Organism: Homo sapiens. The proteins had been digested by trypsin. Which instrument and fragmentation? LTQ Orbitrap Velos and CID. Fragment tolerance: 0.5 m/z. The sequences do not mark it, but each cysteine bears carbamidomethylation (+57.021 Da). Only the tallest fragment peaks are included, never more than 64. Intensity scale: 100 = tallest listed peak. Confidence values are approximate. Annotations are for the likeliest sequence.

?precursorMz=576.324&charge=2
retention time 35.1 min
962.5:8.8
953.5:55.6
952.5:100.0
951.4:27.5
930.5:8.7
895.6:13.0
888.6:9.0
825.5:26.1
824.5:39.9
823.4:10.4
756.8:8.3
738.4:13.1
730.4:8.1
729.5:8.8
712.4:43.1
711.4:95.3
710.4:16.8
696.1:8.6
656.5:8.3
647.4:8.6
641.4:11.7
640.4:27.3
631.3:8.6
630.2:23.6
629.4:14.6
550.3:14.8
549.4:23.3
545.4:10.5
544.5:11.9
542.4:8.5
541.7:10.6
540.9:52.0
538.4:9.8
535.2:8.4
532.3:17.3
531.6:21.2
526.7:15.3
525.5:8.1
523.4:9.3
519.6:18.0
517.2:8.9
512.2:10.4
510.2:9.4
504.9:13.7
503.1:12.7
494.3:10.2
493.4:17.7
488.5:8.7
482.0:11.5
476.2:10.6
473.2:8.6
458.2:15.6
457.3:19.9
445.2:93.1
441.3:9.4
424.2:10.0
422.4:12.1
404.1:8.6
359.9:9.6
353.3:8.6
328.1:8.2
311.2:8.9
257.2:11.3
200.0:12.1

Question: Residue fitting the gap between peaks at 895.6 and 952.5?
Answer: It works out to 56.9, which fits glycine (G) (residue mass 57.0).

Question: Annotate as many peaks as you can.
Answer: 422.4 is y4, 493.4 is y5 +A, 640.4 is y6 +M(+15.99), 711.4 is y7 +A, 824.5 is y8 +I, 895.6 is y9 +A, 952.5 is y10 +G, 540.9 is y11++ +Q, 200.0 is b2 +AQ, 257.2 is b3 +G, 328.1 is b4 +A, 441.3 is b5 +I, 930.5 is b10, 311.2 is b4-NH3, 424.2 is b5-NH3, 712.4 is y7 isotope, 825.5 is y8 isotope, 953.5 is y10 isotope

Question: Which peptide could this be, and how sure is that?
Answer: AQGAIAM(+15.99)ASIAK(+4.03) - near certain, 99%